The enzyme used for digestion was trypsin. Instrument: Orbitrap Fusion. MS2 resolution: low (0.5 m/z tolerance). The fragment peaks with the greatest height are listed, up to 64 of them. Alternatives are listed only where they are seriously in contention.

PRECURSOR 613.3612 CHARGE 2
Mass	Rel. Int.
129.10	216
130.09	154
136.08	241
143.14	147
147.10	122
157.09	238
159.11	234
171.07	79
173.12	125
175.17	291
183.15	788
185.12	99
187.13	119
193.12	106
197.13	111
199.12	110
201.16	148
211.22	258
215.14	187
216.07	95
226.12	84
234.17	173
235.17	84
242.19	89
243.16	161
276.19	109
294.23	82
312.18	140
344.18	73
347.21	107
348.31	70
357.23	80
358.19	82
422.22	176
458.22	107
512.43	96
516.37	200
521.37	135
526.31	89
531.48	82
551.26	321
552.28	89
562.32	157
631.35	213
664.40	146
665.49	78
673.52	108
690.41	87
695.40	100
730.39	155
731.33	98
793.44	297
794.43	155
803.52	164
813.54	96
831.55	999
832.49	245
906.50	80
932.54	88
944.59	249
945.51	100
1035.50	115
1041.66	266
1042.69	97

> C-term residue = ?
R = arginine.

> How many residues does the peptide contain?
Residues: 11.

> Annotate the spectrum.
175.17 → y(1) +R
516.37 → y(4) +EIV
631.35 → y(5) +D
730.39 → y(6) +V
831.55 → y(7) +T
944.59 → y(8) +I
1041.66 → y(9) +P
521.37 → y(9)^2+
185.12 → b(2) +AI
813.54 → y(7)-H2O
157.09 → a(2) or y(1)-H2O
832.49 → y(7) 13C
945.51 → y(8) 13C
1042.69 → y(9) 13C

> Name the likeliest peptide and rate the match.
AIPITVDEIVR (secure, 99%)

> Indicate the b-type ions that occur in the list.
b2.

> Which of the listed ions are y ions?
y1, y4, y5, y6, y7, y8 and y9.